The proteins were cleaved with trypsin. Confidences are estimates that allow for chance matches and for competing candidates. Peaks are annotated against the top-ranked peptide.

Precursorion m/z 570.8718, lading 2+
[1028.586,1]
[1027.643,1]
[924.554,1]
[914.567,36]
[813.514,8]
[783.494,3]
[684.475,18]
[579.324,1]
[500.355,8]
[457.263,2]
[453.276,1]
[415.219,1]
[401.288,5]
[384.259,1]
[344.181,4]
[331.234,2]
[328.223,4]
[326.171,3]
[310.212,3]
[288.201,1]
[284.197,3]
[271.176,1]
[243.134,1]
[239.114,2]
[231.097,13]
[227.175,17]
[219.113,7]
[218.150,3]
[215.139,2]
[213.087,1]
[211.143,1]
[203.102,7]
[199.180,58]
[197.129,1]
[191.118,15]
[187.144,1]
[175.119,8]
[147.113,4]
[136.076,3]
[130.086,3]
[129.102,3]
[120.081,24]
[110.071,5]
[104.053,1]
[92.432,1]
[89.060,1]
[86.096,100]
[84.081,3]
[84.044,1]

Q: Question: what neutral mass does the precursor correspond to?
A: By the relation M = (m/z − 1.00728) × 2, M is 1139.729 Da.

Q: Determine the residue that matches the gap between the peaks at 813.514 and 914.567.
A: Spacing 101.053 -> threonine (T), residue mass 101.048.

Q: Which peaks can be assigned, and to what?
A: imm. L/I 86.096; a2 199.180; y8 914.567; y6 684.475; b2 227.175; internal TE 231.097; y4 500.355; y7 813.514; y1 175.119; internal TE-CO 203.102; y3 401.288; internal ITE 344.181; b3 328.223; internal IAV 284.197; b3-H2O 310.212; internal ITE-H2O 326.171; internal IT 215.139; b4 457.263; internal EI 243.134; internal TE-H2O 213.087; y3-NH3 384.259; imm. E-H2O 84.044; y2 288.201; y9 1027.643; internal TEIA 415.219; internal IT-H2O 197.129; y2-NH3 271.176; internal IT-CO 187.144

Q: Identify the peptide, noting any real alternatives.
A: LITEIAVLLR
How sure: secure, 99%

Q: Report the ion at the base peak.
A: The signal at m/z 86.096 is annotated imm. L/I: the immonium ion of leucine or isoleucine.

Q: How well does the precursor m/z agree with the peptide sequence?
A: Referenced to the computed m/z of 570.8712, the error is +1.1 ppm.

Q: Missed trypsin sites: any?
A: Zero missed sites.

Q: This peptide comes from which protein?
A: Large ribosomal subunit protein uL13 (rplM, P56038, Helicobacter pylori), residues 27 to 36.